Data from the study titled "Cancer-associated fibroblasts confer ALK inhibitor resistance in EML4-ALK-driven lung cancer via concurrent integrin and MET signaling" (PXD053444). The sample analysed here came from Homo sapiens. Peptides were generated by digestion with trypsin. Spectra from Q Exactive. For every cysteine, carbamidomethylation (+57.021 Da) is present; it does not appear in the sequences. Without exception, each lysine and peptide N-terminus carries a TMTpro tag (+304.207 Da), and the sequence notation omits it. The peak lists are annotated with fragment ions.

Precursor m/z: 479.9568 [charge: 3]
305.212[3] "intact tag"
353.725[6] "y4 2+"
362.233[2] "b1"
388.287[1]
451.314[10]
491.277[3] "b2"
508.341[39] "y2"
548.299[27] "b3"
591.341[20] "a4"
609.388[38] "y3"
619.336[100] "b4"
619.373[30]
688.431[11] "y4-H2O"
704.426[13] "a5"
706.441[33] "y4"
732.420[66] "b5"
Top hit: GEGALPTGK (prob. 99%)
Mods: only the fixed ones | Formula: C51[13C]14H110N12[15N]4O19 | Monoisotopic mass: 1436.8484 Da | Matched intensity: 90% | Observed mass: 1436.849 Da | Residues whose order the peaks leave open: G8-K9